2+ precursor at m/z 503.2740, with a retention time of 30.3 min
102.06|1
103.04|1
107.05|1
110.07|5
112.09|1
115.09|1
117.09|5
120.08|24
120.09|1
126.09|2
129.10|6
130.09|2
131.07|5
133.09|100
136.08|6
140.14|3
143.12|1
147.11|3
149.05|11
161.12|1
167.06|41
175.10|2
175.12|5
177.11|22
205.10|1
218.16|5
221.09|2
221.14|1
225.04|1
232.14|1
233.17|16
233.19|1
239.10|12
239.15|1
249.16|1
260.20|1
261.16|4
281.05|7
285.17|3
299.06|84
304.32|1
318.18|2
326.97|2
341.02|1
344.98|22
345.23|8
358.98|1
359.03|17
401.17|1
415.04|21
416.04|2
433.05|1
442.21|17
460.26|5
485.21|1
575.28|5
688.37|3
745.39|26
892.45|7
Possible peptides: {"LFGLDDLGR": "very high, 99%"}
Modifications: none
Monoisotopic mass: 1004.5291 Da
Mass error: +4.3 ppm
Bond coverage: 8 of 8
Order not shown by the fragments: none
Interpreted peaks: 112.09 = imm R-NH3, 120.08 = imm F, 175.12 = y1, 232.14 = y2, 233.17 = a2, 261.16 = b2, 318.18 = b3, 345.23 = y3, 460.26 = y4, 575.28 = y5, 688.37 = y6, 745.39 = y7, 892.45 = y8

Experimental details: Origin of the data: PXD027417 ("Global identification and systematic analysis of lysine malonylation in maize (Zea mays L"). The sample under study is from Zea mays. Sample details: strain: Qingnong-11; material: young leaves; time: four-leaf stage; setting: greenhouse, 25 °C; extract: anti-malonyllysine antibody enrichment of tryptic peptides. The peptides come from proteins digested with trypsin. Instrument = Q Exactive Plus; fragmentation = HCD.